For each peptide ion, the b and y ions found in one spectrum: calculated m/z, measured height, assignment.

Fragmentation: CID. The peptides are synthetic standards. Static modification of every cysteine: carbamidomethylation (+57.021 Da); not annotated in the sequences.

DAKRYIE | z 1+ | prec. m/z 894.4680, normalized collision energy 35
	471.27 -> I=5 (b4)
	580.31 -> I=7 (y4)
	634.33 -> I=7 (b5)
	708.40 -> I=4 (y5)
	747.41 -> I=21 (b6)
	779.44 -> I=100 (y6)

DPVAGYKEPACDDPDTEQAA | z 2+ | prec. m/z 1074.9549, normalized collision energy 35
	383.19 -> I=4 (b4)
	440.21 -> I=3 (b5)
	519.24 -> I=2 (y5)
	603.28 -> I=14 (b6)
	731.37 -> I=36 (b7)
	758.32 -> I=2 (b14²⁺)
	815.84 -> I=1 (b15²⁺)
	846.35 -> I=7 (y8)
	855.35 -> I=2 (y15²⁺)
	860.41 -> I=37 (b8)
	866.36 -> I=3 (b16²⁺)
	883.86 -> I=4 (y16²⁺)
	919.38 -> I=15 (y17²⁺)
	930.88 -> I=14 (b17²⁺)
	957.47 -> I=3 (b9)
	961.37 -> I=5 (y9)
	968.92 -> I=2 (y18²⁺)
	994.91 -> I=42 (b18²⁺)
	1017.44 -> I=6 (y19²⁺)
	1028.50 -> I=16 (b10)
	1030.43 -> I=100 (b19²⁺)
	1121.41 -> I=8 (y10)
	1188.54 -> I=12 (b11)
	1192.44 -> I=1 (y11)
	1289.49 -> I=42 (y12)
	1303.56 -> I=21 (b12)
	1418.59 -> I=61 (b13)
	1515.64 -> I=2 (b14)
	1546.63 -> I=10 (y14)
	1630.67 -> I=7 (b15)
	1709.70 -> I=3 (y15)
	1731.72 -> I=6 (b16)
	1766.72 -> I=10 (y16)
	1837.75 -> I=4 (y17)
	1860.76 -> I=11 (b17)

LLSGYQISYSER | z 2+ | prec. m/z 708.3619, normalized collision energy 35
	227.18 -> I=9 (b2)
	304.16 -> I=4 (y2)
	314.21 -> I=5 (b3)
	371.23 -> I=2 (b4)
	391.19 -> I=21 (y3)
	441.72 -> I=2 (y7²⁺)
	523.25 -> I=6 (y8²⁺)
	534.29 -> I=13 (b5)
	551.76 -> I=2 (y9²⁺)
	554.26 -> I=27 (y4)
	595.28 -> I=49 (y10²⁺)
	641.29 -> I=100 (y5)
	651.82 -> I=17 (y11²⁺)
	662.35 -> I=24 (b6)
	754.37 -> I=54 (y6)
	775.43 -> I=29 (b7)
	862.47 -> I=10 (b8)
	882.43 -> I=53 (y7)
	1025.53 -> I=7 (b9)
	1045.49 -> I=14 (y8)
	1102.52 -> I=23 (y9)
	1112.56 -> I=2 (b10)
	1189.55 -> I=69 (y10)
	1241.60 -> I=3 (b11)
	1302.63 -> I=1 (y11)

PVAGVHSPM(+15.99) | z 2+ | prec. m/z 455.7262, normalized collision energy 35
	166.05 -> I=29 (y1)
	197.13 -> I=29 (b2)
	263.11 -> I=29 (y2)
	350.14 -> I=14 (y3)
	424.26 -> I=29 (b5)
	561.31 -> I=14 (b6)
	643.29 -> I=14 (y6)
	648.35 -> I=29 (b7)
	714.32 -> I=100 (y7)

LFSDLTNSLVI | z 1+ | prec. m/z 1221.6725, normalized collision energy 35
	576.30 -> I=2 (b5)
	646.38 -> I=2 (y6)
	677.35 -> I=3 (b6)
	759.46 -> I=3 (y7)
	791.39 -> I=5 (b7)
	878.43 -> I=10 (b8)
	961.52 -> I=2 (y9)
	991.51 -> I=46 (b9)
	1090.58 -> I=100 (b10)
	1108.59 -> I=15 (y10)

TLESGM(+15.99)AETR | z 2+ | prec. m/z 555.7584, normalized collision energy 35
	175.12 -> I=2 (y1)
	215.14 -> I=29 (b2)
	276.17 -> I=14 (y2)
	344.18 -> I=14 (b3)
	405.21 -> I=7 (y3)
	431.21 -> I=13 (b4)
	448.69 -> I=21 (y8²⁺)
	476.25 -> I=11 (y4)
	488.24 -> I=1 (b5)
	505.23 -> I=4 (y9²⁺)
	623.28 -> I=5 (y5)
	635.27 -> I=2 (b6)
	680.30 -> I=22 (y6)
	706.31 -> I=2 (b7)
	767.34 -> I=62 (y7)
	835.35 -> I=7 (b8)
	896.38 -> I=100 (y8)
	936.40 -> I=2 (b9)

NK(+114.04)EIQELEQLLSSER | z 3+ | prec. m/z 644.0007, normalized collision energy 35
	296.16 -> I=1 (y5²⁺)
	300.16 -> I=1 (b4²⁺)
	304.16 -> I=6 (y2)
	352.70 -> I=2 (y6²⁺)
	357.19 -> I=2 (b2)
	391.19 -> I=31 (y3)
	416.73 -> I=10 (y7²⁺)
	428.71 -> I=8 (b6²⁺)
	478.23 -> I=81 (y4)
	481.25 -> I=14 (y8²⁺)
	485.25 -> I=5 (b7²⁺)
	486.23 -> I=4 (b3)
	537.79 -> I=14 (y9²⁺)
	549.77 -> I=15 (b8²⁺)
	591.31 -> I=50 (y5)
	599.31 -> I=11 (b4)
	602.31 -> I=4 (y10²⁺)
	613.80 -> I=33 (b9²⁺)
	666.34 -> I=3 (y11²⁺)
	670.35 -> I=100 (b10²⁺)
	704.39 -> I=16 (y6)
	722.89 -> I=2 (y12²⁺)
	726.89 -> I=63 (b11²⁺)
	727.37 -> I=50 (b5)
	770.40 -> I=59 (b12²⁺)
	787.41 -> I=5 (y13²⁺)
	813.92 -> I=7 (b13²⁺)
	832.45 -> I=15 (y7)
	856.42 -> I=8 (b6)
	878.44 -> I=5 (b14²⁺)
	908.48 -> I=2 (y14²⁺)
	961.49 -> I=5 (y8)
	969.50 -> I=7 (b7)
	1074.58 -> I=2 (y9)
	1098.54 -> I=3 (b8)
	1226.60 -> I=2 (b9)